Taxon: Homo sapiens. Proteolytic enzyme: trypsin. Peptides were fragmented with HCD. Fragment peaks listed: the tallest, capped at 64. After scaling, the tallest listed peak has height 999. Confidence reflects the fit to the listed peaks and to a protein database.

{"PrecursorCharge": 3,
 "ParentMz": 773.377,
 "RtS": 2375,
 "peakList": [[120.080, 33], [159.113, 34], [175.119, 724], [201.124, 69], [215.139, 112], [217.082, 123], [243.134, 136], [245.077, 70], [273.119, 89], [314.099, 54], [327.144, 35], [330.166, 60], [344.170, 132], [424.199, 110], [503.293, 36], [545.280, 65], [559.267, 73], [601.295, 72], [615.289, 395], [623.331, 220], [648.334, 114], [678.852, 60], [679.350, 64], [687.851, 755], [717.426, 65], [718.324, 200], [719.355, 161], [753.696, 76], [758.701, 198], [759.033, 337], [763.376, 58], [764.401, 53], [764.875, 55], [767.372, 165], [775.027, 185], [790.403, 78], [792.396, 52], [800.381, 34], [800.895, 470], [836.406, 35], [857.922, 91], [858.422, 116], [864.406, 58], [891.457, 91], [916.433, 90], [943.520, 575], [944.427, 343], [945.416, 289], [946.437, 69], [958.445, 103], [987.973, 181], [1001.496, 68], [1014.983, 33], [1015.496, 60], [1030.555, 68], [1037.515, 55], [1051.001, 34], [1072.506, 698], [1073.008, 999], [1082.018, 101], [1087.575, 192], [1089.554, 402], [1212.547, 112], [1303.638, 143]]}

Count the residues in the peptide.
Peptide length = 20 residues.

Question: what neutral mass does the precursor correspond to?
In daltons, 2317.109, from (m/z − 1.00728) × 3.

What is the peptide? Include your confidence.
(+43.01)-FRPHHPEERPTTAAGTSLDR
Estimated probability: 90%
Alternative assignments: none in contention

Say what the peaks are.
y1 175.119
y6 648.334
y7 719.355
y8 790.403
y9 891.457
y11 1089.554
y11^2 545.280
y12^2 623.331
y13^2 687.851
y15^2 800.895
b9^2 615.289
b12^2 764.875
b13^2 800.381
b15^2 864.406
b17^2 958.445
b19^2 1072.506
y2-NH3 273.119
y13-H2O^2 678.852
y13-NH3^2 679.350
y15-NH3^2 792.396
b9-NH3 1212.547
prec-H2O^3 767.372
internal SL 201.124
imm. F 120.080
b19^2+i 1073.008